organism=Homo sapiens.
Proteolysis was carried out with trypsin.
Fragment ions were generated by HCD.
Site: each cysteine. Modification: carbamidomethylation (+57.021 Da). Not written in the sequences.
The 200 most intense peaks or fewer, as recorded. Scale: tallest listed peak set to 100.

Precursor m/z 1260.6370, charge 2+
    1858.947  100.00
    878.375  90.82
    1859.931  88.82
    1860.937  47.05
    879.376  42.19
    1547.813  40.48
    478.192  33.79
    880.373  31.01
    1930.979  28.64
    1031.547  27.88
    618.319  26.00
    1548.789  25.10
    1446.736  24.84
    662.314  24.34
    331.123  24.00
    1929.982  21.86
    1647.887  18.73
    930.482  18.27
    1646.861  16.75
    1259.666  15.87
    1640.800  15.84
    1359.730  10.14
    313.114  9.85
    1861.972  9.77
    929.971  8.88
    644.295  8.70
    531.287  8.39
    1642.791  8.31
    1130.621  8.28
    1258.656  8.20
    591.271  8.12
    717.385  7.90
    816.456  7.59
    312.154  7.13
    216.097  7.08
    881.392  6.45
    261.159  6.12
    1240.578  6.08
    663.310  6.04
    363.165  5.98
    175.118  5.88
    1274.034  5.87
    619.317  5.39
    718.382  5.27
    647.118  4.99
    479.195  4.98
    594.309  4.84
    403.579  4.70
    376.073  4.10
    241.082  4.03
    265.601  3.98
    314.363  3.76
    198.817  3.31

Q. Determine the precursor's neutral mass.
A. M = (m/z − 1.00728) × 2 = 2519.259 Da.

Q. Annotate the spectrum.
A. 175.118 y1; 216.097 int. SQ; 261.159 int. FL; 312.154 int. PDV; 313.114 b3-H2O; 331.123 b3; 363.165 int. SQF; 478.192 b4; 479.195 b4 isotope; 531.287 y5; 591.271 b5; 618.319 y6; 619.317 y6 isotope; 644.295 b6-H2O; 662.314 b6; 717.385 y7; 718.382 y7 isotope; 816.456 y8; 929.971 y18^2; 1031.547 y10; 1130.621 y11; 1258.656 y12; 1359.730 y13; 1446.736 y14; 1547.813 y15; 1646.861 y16; 1858.947 y18; 1929.982 y19; 1930.979 y19 isotope

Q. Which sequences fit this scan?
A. DSQFLAPDVTSTQVNTVVSGALDR
Confidence: high
Could also be: n/a

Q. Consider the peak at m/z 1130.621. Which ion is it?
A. m/z 1130.621 represents y11, namely the last 11 residues (VNTVVSGALDR), charge 1+.